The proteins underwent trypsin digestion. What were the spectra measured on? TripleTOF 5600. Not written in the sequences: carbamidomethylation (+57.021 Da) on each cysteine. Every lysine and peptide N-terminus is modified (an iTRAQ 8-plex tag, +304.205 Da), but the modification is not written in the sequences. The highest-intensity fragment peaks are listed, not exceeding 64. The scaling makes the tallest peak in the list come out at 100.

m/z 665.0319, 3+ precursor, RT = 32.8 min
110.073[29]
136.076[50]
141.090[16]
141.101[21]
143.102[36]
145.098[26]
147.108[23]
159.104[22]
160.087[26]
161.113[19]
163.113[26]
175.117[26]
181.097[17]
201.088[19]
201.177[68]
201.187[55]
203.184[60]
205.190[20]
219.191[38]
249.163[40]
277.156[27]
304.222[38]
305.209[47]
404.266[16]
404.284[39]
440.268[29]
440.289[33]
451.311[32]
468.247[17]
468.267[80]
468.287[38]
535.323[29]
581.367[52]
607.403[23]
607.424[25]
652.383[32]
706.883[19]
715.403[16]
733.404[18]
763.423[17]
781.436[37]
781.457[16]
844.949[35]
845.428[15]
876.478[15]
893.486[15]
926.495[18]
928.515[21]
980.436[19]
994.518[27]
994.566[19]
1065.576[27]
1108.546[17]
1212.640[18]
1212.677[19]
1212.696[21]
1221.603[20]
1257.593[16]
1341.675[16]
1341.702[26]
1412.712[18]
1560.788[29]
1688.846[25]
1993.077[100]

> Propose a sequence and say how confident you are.
1) YLAEFATGNDRK (confident, 99%)

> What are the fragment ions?
b2 at 581.367 | imm Y at 136.076 | b1 at 468.287 | b4 at 781.436 | a1 at 440.289 | y1 at 451.311 | y9 at 1341.702 | y2 at 607.424 | b5 at 928.515 | y8 at 1212.677 | y10++ at 706.883 | y6 at 994.566 | y11++ at 763.423 | y5-NH3 at 876.478

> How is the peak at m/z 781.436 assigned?
m/z 781.436 is identified as b4, representing the first 4 residues (YLAE), charge 1+.

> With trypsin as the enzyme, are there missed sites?
Yes; the enzyme missed 1, after R11.

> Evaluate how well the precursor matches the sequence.
Calculated m/z 665.0369 implies an error of -7.6 ppm.

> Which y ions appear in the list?
y1, y2, y6, y8, y9, y10 and y11.